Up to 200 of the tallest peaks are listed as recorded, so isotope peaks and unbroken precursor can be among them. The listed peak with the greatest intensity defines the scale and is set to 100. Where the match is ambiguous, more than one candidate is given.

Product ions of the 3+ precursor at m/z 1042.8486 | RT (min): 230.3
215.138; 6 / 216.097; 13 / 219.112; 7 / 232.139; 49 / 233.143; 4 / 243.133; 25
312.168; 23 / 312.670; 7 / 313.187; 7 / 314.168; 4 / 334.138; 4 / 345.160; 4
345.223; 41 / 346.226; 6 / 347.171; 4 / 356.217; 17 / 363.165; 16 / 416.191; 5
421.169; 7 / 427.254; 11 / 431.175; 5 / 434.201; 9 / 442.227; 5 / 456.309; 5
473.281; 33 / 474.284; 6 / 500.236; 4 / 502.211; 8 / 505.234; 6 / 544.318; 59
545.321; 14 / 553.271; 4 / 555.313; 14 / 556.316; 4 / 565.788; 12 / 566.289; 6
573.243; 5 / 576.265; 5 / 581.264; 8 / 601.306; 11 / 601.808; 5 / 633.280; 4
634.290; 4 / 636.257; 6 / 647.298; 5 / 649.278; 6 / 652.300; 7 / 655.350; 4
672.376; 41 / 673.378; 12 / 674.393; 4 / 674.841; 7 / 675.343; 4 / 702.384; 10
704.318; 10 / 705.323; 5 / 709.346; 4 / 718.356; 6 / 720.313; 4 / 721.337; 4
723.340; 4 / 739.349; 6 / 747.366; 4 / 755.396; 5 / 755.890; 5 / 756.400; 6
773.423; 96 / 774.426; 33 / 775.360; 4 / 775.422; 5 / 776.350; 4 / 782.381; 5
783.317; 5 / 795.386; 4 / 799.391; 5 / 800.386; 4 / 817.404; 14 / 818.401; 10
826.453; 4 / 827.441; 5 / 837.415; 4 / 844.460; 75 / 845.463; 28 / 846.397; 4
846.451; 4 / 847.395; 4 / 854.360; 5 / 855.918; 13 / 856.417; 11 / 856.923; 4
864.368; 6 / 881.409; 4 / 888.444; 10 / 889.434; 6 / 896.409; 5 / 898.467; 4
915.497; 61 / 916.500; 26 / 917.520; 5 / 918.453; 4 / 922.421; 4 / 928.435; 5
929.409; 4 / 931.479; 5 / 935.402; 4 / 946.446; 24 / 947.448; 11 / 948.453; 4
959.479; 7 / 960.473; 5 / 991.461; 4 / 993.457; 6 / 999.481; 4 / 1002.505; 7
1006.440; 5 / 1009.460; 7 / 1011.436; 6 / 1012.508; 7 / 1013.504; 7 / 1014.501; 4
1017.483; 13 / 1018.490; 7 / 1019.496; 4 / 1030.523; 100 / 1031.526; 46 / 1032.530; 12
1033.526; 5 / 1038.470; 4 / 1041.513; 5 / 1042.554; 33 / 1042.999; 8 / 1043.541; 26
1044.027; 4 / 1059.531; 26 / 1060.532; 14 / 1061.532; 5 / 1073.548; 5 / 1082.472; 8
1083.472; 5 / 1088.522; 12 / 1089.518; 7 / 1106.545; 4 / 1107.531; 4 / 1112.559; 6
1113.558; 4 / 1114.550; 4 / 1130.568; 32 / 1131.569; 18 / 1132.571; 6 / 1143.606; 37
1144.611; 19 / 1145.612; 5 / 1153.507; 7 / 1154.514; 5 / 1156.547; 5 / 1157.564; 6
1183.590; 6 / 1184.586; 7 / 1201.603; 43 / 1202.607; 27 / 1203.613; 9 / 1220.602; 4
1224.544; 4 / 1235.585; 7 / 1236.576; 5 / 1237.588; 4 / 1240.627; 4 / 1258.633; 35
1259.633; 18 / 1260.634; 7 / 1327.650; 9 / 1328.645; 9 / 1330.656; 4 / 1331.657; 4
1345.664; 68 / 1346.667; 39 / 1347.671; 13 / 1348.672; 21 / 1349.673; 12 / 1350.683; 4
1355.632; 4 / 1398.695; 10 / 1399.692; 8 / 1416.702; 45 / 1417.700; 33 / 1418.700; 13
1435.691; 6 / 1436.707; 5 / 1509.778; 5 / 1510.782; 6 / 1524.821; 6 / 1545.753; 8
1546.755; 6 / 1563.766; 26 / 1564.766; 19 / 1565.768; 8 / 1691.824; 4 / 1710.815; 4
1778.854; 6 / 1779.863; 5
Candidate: LELAQFDELAAFSQFASDLDAATQAQLGR
Confidence: 99%
Precursor error: -2.1 ppm
Explained intensity: 74%
Cleavages seen: 26 of 28
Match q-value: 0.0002
Residues the ladder does not order: L1-E2, G28-R29
Fragment assignments:
y2	232.139
y3	345.223
y4	473.281
y5	544.318
y6	672.376
y7	773.423
y8	844.460
y9	915.497
y10	1030.523
y11	1143.606
y12	1258.633
y13	1345.664
y14	1416.702
y15^2	782.381
y16	1691.824
y17	1778.854
b2	243.133
b3	356.217
b4	427.254
b5	555.313
b6	702.384
b7	817.404
b8	946.446
b9	1059.531
b10	1130.568
b11	1201.603
b12	1348.672
b13	1435.691
b14	1563.766
b15	1710.815
y6-NH3	655.350
y7-NH3	756.400
y8-H2O	826.453
y8-NH3	827.441
y9-NH3	898.467
y10-H2O	1012.508
y10-NH3	1013.504
y12-H2O	1240.627
y13-H2O	1327.650
y14-H2O	1398.695
y16-H2O^2	837.415
b7-H2O	799.391
b8-H2O	928.435
b10-H2O	1112.559
b11-H2O	1183.590
b11-NH3	1184.586
b12-H2O	1330.656
b14-H2O	1545.753
a2	215.138
a8	918.453
int(SQ)	216.097
int(AF)	219.112
int(LAQ)	313.187
int(ELA)	314.168
int(AQF)	347.171
int(FSQ)	363.165
int(FASD)	421.169
int(SDLD)	431.175
int(AFSQ)	434.201
int(ELAQ)	442.227
y2 isotope	233.143
y3 isotope	346.226
y4 isotope	474.284
y5 isotope	545.321
b5 isotope	556.316
y6 isotope	673.378
y7 isotope	774.426
b7 isotope	818.401
y8 isotope	845.463
y9 isotope	916.500
b8 isotope	947.448
b8 2nd isotope	948.453
y10-NH3 isotope	1014.501
y10 isotope	1031.526
y10 2nd isotope	1032.530
y10 3rd isotope	1033.526
b9 isotope	1060.532
b9 2nd isotope	1061.532
b10-H2O isotope	1113.558
b10 isotope	1131.569
b10 2nd isotope	1132.571
y11 isotope	1144.611
y11 2nd isotope	1145.612
b11 isotope	1202.607
b11 2nd isotope	1203.613
y12 isotope	1259.633
y12 2nd isotope	1260.634
y13-H2O isotope	1328.645
b12-H2O isotope	1331.657
y13 isotope	1346.667
y13 2nd isotope	1347.671
b12 isotope	1349.673
b12 2nd isotope	1350.683
y14-H2O isotope	1399.692
y14 isotope	1417.700
y14 2nd isotope	1418.700
b13 isotope	1436.707
b14-H2O isotope	1546.755
b14 isotope	1564.766
b14 2nd isotope	1565.768
y17 isotope	1779.863

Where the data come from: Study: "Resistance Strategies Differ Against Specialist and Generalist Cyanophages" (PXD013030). Experimental condition: organism: Synechococcus; treatment: cyanophage infection. The peptides result from digestion with trypsin. How were the spectra acquired? On Q Exactive, using HCD.